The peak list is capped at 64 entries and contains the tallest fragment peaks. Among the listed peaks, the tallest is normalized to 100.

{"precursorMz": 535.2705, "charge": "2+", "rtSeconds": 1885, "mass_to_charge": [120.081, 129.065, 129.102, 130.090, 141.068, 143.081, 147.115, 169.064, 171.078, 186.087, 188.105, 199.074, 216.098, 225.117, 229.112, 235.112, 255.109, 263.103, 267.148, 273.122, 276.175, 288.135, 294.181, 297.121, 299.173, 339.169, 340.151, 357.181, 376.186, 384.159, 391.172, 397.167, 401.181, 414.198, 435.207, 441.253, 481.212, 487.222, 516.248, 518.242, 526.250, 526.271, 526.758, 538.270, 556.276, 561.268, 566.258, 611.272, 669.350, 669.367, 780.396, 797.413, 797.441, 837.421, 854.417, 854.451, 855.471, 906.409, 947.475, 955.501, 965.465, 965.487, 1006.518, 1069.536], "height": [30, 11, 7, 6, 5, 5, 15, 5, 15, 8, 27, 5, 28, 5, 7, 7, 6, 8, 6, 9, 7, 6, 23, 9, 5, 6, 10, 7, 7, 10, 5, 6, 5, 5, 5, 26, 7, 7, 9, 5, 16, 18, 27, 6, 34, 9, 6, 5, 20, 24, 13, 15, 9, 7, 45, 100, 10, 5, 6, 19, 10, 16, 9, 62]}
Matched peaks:
147.115,y1
294.181,y2
441.253,y3
556.276,y4
669.367,y5
797.413,y6
854.451,y7
955.501,y8
216.098,b2
273.122,b3
401.181,b4
129.102,y1-H2O
276.175,y2-H2O
538.270,y4-H2O
780.396,y6-NH3
837.421,y7-NH3
199.074,b2-NH3
255.109,b3-H2O
384.159,b4-NH3
611.272,b6-H2O
906.409,b8-NH3
188.105,a2
526.271,parent-H2O^2+
526.758,parent-NH3^2+
1069.536,parent
186.087,int(GQ)
235.112,int(DF-CO)
263.103,int(DF)
299.173,int(GQL)
357.181,int(QLD)
414.198,int(GQLD)
120.081,imm. F
Sequence: NTGQLDFFK
Probability correct: 0.99
Other possibilities: n/a
Chemical formula: C49H72N12O15
Monoisotopic mass: 1068.5240 Da
Backbone bonds with an ion: 8 of 8
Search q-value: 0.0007
Source protein: Tenascin-N (Tnn, Q80Z71)
Protein positions: 1378-1386
Precursor neutral mass: 1068.526 Da

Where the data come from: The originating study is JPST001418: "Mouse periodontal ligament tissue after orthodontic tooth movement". The origin of the sample is Mus musculus. Conditions of this sample: strain: C57BL/6J; material: periodontal ligament, distal side (tension); treatment: none (contralateral control molar); time: 14 days. Protein cleavage by trypsin. Acquired on TripleTOF 5600.